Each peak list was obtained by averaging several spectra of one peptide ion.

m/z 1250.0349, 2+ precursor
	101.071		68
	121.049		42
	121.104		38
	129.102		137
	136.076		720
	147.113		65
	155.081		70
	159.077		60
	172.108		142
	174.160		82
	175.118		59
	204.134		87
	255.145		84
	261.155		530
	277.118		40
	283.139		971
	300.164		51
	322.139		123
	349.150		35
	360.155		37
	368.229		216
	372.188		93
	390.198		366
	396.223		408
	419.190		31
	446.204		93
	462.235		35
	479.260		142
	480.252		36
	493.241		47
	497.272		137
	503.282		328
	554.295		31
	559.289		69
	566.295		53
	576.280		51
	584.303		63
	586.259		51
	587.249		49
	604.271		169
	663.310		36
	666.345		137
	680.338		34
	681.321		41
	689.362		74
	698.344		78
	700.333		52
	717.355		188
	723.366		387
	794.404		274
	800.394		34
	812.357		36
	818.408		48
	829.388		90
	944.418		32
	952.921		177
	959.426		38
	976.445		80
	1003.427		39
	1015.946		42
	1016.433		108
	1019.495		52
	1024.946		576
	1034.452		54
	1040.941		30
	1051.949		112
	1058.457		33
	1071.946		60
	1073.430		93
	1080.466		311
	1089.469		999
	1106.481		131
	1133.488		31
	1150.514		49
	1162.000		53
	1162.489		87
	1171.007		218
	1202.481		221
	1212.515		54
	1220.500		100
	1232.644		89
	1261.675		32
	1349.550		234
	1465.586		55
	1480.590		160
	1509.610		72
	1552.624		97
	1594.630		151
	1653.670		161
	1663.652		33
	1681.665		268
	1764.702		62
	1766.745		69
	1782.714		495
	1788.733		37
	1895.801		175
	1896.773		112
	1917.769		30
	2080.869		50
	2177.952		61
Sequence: SAYPGQITSNMFC[+305.0682]AGYLEGGK - high
PTMs: glutathionylation on C13
Chemical formula: C106H159N27O37S3
Calculated monoisotopic mass: 2498.0552 Da
Intensity explained: 71%
Cleavages seen: 18 of 20
Order taken from the database: S1-A2, G5-Q6
Annotation:
147.113 y_1
204.134 y_2
261.155 y_3
390.198 y_4
503.282 y_5
666.345 y_6
723.366 y_7
794.404 y_8
1202.481 y_9
1349.550 y_10
1480.590 y_11
1594.630 y_12
1681.665 y_13
1782.714 y_14
1895.801 y_15
2080.869 y_17
1040.941 y_17(2+)
1089.469 y_18(2+)
1171.007 y_19(2+)
159.077 b_2
322.139 b_3
419.190 b_4
604.271 b_6
717.355 b_7
818.408 b_8
1150.514 b_11
129.102 y_1-H2O
372.188 y_4-H2O
1663.652 y_13-H2O
1764.702 y_14-H2O
1003.427 y_16-H2O(2+)
1080.466 y_18-H2O(2+)
1162.000 y_19-H2O(2+)
1162.489 y_19-NH3(2+)
586.259 b_6-H2O
587.249 b_6-NH3
700.333 b_7-NH3
800.394 b_8-H2O
1133.488 b_11-NH3
576.280 a_6
689.362 a_7
155.081 PG internal
283.139 PGQ internal
396.223 PGQI internal
446.204 YPGQ internal
497.272 PGQIT internal
584.303 PGQITS internal
101.071 imm(Q)
136.076 imm(Y)
1896.773 y_15 M+1

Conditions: Taxon: Escherichia coli. The method of fragmentation was HCD.